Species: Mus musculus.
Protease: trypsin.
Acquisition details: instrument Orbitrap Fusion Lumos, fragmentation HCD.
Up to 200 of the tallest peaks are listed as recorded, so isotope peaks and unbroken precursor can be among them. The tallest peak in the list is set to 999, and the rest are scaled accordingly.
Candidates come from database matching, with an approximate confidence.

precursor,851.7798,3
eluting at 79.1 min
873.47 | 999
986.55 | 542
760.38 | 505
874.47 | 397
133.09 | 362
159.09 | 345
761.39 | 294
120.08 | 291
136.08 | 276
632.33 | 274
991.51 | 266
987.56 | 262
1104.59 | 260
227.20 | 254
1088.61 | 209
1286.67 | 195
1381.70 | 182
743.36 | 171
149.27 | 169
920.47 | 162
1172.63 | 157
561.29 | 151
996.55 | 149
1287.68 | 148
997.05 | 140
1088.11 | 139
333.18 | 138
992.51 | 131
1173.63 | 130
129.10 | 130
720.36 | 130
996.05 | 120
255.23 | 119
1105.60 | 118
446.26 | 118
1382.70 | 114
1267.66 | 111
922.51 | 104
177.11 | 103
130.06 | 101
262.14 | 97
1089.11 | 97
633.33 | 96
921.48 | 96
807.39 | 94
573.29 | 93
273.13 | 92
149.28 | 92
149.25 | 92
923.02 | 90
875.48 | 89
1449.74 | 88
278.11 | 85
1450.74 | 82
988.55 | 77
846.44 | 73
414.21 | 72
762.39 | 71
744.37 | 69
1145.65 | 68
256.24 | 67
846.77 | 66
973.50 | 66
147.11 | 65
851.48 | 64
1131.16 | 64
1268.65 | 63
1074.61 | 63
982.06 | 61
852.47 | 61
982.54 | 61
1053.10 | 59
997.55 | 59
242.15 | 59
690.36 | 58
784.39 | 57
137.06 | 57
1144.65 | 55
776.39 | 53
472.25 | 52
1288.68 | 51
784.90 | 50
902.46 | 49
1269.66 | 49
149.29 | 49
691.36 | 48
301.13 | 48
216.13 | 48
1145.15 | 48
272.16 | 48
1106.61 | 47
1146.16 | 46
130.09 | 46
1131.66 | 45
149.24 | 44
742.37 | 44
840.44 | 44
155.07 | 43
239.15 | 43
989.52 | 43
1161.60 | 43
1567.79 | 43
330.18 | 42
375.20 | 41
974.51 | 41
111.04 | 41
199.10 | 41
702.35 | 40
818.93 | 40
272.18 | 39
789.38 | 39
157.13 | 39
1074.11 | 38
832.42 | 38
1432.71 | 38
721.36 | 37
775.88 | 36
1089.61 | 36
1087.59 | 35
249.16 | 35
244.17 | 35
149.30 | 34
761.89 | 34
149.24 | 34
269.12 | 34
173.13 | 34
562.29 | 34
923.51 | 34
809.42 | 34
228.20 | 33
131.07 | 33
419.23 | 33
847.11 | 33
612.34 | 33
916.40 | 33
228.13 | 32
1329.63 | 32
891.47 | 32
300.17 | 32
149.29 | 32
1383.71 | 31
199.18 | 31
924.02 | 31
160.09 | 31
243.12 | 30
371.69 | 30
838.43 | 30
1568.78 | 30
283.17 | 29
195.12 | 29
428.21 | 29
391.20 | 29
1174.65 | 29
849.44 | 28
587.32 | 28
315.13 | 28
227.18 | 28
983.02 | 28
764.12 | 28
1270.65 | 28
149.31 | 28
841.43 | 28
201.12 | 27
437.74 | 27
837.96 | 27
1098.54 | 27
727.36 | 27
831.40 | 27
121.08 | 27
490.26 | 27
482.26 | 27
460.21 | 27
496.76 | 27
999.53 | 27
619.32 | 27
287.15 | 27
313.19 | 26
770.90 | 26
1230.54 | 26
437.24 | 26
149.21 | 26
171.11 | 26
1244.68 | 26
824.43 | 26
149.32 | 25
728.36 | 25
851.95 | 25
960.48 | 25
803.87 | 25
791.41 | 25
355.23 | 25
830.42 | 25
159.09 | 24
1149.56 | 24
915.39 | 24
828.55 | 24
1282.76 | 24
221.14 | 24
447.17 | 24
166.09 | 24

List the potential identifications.
SKDELFSIALYNWLIQADLADK (99%)

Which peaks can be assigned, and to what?
147.11: y1, 262.14: y2, 333.18: y3, 446.26: y4, 561.29: y5, 632.33: y6, 760.38: y7, 873.47: y8, 437.24: y8++, 986.55: y9, 1172.63: y10, 1286.67: y11, 1449.74: y12, 216.13: b2, 166.09: b3++, 460.21: b4, 573.29: b5, 287.15: b5++, 720.36: b6, 807.39: b7, 920.47: b8, 991.51: b9, 1104.59: b10, 1267.66: b11, 1381.70: b12, 1567.79: b13, 784.39: b13++, 129.10: y1-H2O, 130.09: y1-NH3, 742.37: y7-H2O, 743.36: y7-NH3, 371.69: y7-H2O++, 1432.71: y12-NH3, 702.35: b6-H2O, 789.38: b7-H2O, 902.46: b8-H2O, 973.50: b9-H2O, 775.88: b13-NH3++, 832.42: b14-NH3++, 173.13: int SI-CO, 199.18: int LI-CO, 201.12: int SI, 227.18: int LI, 242.15: int IQ, 272.16: int SIA, 272.18: int WL-CO, 273.13: int NW-CO, 278.11: int YN, 300.17: int WL, 301.13: int NW, 313.19: int IQA, 315.13: int QAD, 355.23: int LIQ, 391.20: int LYN, 414.21: int NWL, 419.23: int FSIA, 428.21: int IQAD, 120.08: F immonium, 136.08: Y immonium, 159.09: W immonium, 121.08: F immonium isotope, 160.09: W immonium isotope, 437.74: y8++ isotope, 562.29: y5 isotope, 633.33: y6 isotope, 721.36: b6 isotope, 744.37: y7-NH3 isotope, 761.39: y7 isotope, 762.39: y7 2nd isotope, 776.39: b13-NH3++ isotope, 784.90: b13++ isotope, 874.47: y8 isotope, 875.48: y8 2nd isotope, 921.48: b8 isotope, 974.51: b9-H2O isotope, 987.56: y9 isotope, 992.51: b9 isotope, 1105.60: b10 isotope, 1106.61: b10 2nd isotope, 1173.63: y10 isotope, 1174.65: y10 2nd isotope, 1268.65: b11 isotope, 1269.66: b11 2nd isotope, 1270.65: b11 3rd isotope, 1287.68: y11 isotope, 1288.68: y11 2nd isotope, 1382.70: b12 isotope, 1383.71: b12 2nd isotope, 1450.74: y12 isotope, 1568.78: b13 isotope

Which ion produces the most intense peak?
m/z 873.47, ion y8, the last 8 residues (IQADLADK), charge 1+.